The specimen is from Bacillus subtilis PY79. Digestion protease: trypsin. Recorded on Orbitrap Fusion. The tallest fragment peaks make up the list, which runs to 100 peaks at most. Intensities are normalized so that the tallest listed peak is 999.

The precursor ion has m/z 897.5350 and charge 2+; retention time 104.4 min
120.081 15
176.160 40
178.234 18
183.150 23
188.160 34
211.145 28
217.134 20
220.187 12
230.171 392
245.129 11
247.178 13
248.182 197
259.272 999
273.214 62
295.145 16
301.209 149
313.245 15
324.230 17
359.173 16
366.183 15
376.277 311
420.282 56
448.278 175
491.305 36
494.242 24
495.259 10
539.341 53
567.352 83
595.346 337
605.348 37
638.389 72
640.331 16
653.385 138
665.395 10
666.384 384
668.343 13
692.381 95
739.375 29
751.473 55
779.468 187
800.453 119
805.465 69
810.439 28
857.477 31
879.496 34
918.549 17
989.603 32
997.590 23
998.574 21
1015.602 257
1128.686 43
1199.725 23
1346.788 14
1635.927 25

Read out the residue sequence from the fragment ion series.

At charge 2+, a precursor m/z of 897.5350 gives a neutral mass of 1793.055 Da.

y ladder from the C-terminus, baseline water + proton = 19.018:
y1 376.277: +357.259 = K(+229.16)
y2 491.305: +115.028 = D
y3 605.348: +114.043 = N
y4 692.381: +87.033 = S
y5 805.465: +113.084 = L/I
y6 918.549: +113.084 = L/I
y7 1015.602: +97.053 = P
y8 1128.686: +113.084 = L/I
y9 1199.725: +71.039 = A
y10 1346.788: +147.063 = F
Difference between MH+ and the last y ion: 447.27 = possibly A + F, after taking off the terminal +229.16

Beginning at a proton (1.007), read the b ions from the N-terminus:
b1 301.209: +300.202 = A with the terminal +229.16
b2 448.278: +147.069 = F
b3 595.346: +147.068 = F
b4 666.384: +71.038 = A
b5 779.468: +113.084 = L/I
b7 989.603: +210.135 = possibly L/I + P

Matched peptide: [+229.1629]-AFFALPLLSNDK[+229.1629]. Calculated mass: 1793.049 Da. The masses do not tell L from I, so that choice is not read from the ladders.

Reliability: 99%
Peak labels: 120.081 [immonium F], 183.150 [LP-28 internal], 211.145 [LP internal], 230.171 [intact tag], 273.214 [a1], 295.145 [FF internal], 301.209 [b1], 324.230 [LPL internal], 366.183 [FFA internal], 376.277 [y1], 420.282 [a2], 448.278 [b2], 491.305 [y2], 567.352 [a3], 595.346 [b3], 605.348 [y3], 638.389 [a4], 640.331 [PLLSND internal], 666.384 [b4], 692.381 [y4], 751.473 [a5], 779.468 [b5], 805.465 [y5], 918.549 [y6], 989.603 [b7], 997.590 [y7-18], 998.574 [y7-17], 1015.602 [y7], 1128.686 [y8], 1199.725 [y9], 1346.788 [y10]